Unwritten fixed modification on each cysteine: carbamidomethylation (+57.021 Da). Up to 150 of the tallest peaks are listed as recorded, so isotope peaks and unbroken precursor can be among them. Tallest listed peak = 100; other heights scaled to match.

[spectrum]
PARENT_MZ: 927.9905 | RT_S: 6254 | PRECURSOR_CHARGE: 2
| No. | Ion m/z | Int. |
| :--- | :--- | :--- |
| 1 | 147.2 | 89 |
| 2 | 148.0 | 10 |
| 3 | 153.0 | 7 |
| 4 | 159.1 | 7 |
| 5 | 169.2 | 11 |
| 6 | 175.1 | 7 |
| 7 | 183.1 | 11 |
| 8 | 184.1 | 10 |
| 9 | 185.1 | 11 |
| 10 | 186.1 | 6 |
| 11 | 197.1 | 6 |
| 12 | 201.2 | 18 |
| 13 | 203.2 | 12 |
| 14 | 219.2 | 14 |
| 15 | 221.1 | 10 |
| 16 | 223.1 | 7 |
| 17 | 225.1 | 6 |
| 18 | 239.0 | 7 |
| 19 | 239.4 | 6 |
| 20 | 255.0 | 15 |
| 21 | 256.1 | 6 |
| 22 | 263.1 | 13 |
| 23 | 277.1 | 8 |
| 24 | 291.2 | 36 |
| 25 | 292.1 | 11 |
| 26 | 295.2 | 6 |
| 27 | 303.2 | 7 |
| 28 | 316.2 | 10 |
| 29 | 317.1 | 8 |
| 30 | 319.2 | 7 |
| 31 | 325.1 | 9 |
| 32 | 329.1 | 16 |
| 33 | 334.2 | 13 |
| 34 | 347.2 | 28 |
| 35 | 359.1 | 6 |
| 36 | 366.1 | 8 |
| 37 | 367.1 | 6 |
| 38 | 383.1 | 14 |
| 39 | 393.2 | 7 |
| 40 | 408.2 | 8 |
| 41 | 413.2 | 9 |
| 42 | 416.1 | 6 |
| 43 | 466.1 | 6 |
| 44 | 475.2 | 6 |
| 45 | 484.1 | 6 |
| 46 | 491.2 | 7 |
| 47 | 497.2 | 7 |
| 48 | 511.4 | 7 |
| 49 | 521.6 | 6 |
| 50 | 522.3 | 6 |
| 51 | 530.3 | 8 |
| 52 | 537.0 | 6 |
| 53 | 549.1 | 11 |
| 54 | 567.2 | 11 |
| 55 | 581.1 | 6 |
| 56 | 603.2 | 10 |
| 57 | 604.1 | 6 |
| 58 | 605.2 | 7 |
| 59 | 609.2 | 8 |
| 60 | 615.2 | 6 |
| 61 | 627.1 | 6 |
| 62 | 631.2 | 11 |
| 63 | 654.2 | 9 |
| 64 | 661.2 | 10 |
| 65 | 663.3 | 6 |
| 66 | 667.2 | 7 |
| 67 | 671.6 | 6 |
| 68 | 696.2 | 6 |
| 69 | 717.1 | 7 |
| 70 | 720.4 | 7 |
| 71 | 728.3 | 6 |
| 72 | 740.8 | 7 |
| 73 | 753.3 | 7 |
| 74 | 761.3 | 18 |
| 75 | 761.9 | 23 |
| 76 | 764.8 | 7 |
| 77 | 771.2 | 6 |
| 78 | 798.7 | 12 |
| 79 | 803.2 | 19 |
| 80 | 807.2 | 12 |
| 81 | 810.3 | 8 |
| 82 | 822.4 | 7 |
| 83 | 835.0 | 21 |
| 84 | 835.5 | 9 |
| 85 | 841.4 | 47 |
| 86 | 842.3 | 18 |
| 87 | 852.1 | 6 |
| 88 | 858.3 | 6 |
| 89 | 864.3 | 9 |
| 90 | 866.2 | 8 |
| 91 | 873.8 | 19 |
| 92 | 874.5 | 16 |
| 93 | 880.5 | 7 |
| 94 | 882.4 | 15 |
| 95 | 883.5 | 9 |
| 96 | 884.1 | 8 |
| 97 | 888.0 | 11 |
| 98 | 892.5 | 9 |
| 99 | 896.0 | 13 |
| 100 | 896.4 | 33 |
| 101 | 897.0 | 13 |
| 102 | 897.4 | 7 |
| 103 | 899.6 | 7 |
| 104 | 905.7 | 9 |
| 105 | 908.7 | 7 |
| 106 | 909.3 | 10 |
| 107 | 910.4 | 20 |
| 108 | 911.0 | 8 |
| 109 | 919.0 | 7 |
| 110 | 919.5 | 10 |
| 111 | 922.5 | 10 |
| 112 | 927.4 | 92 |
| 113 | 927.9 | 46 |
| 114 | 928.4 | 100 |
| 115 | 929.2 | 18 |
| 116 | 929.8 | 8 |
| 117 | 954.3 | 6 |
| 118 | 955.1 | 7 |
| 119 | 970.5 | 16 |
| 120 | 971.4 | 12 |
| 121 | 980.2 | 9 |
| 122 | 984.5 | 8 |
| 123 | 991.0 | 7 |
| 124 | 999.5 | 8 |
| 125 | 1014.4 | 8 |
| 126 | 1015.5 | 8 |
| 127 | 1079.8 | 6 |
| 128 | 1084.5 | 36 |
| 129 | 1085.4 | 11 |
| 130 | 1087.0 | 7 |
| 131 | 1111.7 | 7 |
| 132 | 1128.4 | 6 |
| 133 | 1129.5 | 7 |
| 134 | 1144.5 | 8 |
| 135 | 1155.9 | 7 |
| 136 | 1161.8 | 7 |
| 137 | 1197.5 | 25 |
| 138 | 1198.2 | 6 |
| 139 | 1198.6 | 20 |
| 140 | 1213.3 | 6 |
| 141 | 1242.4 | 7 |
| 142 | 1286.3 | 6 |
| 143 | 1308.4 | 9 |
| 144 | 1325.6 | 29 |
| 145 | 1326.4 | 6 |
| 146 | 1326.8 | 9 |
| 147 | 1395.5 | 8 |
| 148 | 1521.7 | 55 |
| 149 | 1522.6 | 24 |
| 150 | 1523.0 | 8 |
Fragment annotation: 175.1 y1, 303.2 y2, 334.2 b3, 413.2 b4-H2O, 416.1 y3, 631.2 y5, 663.3 y11 2+, 753.3 b7-H2O, 771.2 b7, 835.0 y14 2+, 841.4 y7, 842.3 y7 M+1, 919.0 prec-H2O 2+, 970.5 y8, 971.4 y8 M+1, 1014.4 b9, 1084.5 y9, 1085.4 y9 M+1, 1197.5 y10, 1325.6 y11, 1521.7 y13, 1522.6 y13 M+1
Interpretation: VSM(+15.99)PVQLNEPLNTLQR
Est. probability: 99%
PTMs: oxidation on M3
Molecular formula: C79H135N23O26S
Theoretical neutral mass: 1853.9669 Da
Backbone bonds with an ion: 11 of 15
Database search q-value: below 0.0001
Protein: Oxysterol-binding protein (Osbpl7, A2A716)
Location: 489-504
Species: Mus musculus
Observed mass: 1853.966 Da
Residues whose order the peaks leave open: V1-S2, P4-V5, P10-L11, N12-T13

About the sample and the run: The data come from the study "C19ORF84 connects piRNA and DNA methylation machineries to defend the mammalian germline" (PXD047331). Derived from Mus musculus. The study examines how the piRNA pathway directs DNA methylation of young transposons in the male mouse germline, identifying C19ORF84 as a partner of SPOCD1 that links it to the de novo methylation machinery. Immunoprecipitation-mass spectrometry of tagged germline proteins was used to define interactors; this run is an HA-tagged DNMT3L pull-down. Digestion enzyme: trypsin. Recorded with HCD fragmentation (instrument: Orbitrap Fusion Lumos). The fragment scans are low resolution (about ±0.5 m/z).